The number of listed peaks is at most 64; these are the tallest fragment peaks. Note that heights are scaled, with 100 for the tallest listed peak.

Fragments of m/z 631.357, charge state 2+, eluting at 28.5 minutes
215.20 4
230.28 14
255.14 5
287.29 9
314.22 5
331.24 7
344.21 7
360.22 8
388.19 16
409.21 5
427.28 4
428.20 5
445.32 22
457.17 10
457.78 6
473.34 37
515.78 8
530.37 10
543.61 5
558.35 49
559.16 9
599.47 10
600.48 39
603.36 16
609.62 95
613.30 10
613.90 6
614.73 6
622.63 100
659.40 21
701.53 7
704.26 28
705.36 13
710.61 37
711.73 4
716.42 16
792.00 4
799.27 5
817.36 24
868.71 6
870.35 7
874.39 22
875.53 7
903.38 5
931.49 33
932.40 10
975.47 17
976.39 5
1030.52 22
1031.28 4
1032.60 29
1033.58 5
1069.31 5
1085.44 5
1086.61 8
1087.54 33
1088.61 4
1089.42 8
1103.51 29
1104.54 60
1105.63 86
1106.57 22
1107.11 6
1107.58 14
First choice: (+229.16)-GTGITGTNVGR [near certain]
Modified residues: a TMT 6/10/11-plex tag on the N-terminus
Formula: C49[13C]4H93N16[15N]O18
Calculated mass: 1260.6989 Da
Protein: Carboxysome shell protein (PCC_0910, A6YIN1)
Precursor neutral mass: 1260.699 Da
Residues whose order the peaks leave open: T7-N8
What each peak is: 331.24: y(3) | 603.36: y(6) | 704.26: y(7) | 817.36: y(8) | 409.21: y(8)^2+ | 874.39: y(9) | 975.47: y(10) | 287.29: b(1) | 388.19: b(2) | 558.35: b(4) | 659.40: b(5) | 716.42: b(6) | 931.49: b(8) | 1030.52: b(9) | 1087.54: b(10) | 314.22: y(3)-17 | 360.22: a(2) | 530.37: a(4) | 445.32: y(4) or b(3) | 622.63: prec-18^2+ | 559.16: b(4) isotope | 705.36: y(7) isotope | 875.53: y(9) isotope | 932.40: b(8) isotope | 976.39: y(10) isotope | 1088.61: b(10) isotope

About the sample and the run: Origin (species): Paulinella chromatophora. Sample conditions: material: cells; channels: 10 differential centrifugation fractions plus whole cell lysate. Proteolysis: trypsin. Peptides were fragmented with CID and the spectra were recorded on Orbitrap Fusion Lumos. Low-resolution MS/MS; allow 0.5 m/z on fragment masses.